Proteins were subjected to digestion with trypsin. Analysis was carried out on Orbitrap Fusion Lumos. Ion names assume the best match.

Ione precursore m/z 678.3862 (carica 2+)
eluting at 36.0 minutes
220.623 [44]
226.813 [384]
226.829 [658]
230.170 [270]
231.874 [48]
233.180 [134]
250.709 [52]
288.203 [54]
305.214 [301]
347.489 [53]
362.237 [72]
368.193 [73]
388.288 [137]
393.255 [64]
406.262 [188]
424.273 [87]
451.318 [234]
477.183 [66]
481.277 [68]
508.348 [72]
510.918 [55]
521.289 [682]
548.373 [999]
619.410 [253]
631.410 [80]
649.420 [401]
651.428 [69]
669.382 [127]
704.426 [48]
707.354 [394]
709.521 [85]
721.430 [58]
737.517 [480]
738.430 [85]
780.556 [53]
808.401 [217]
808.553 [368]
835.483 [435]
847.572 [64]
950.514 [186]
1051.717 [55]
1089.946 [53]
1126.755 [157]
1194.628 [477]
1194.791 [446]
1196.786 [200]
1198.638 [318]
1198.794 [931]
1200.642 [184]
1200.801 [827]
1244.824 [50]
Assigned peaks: y1 +K[+304.2071] 451.318, y2 +P 548.373, y3 +T 649.420, y5 +AD 835.483, y6 +N[+0.9840] 950.514, b1 +[+304.2071]-T 406.262, b2 +N[+0.9840] 521.289, b4 +AD 707.354, b5 +T 808.401, y3-18 631.410, prec-18(2+) 669.382, cleaved tag 305.214
Hits:
- [+304.2071]-TN[+0.9840]ADTPK[+304.2071] (confidence 0.98)
Modified residues: a TMTpro tag on the N-terminus, deamidation on N2 and a TMTpro tag on K7; Mass error: -0.8 ppm; Share of listed intensity explained: 36%; Cleavages seen: 5 of 6; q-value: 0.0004; Protein: Pyruvate, phosphate dikinase (ppdK, Q6MNT6); Location: 565-571; Order taken from the database: A3-D4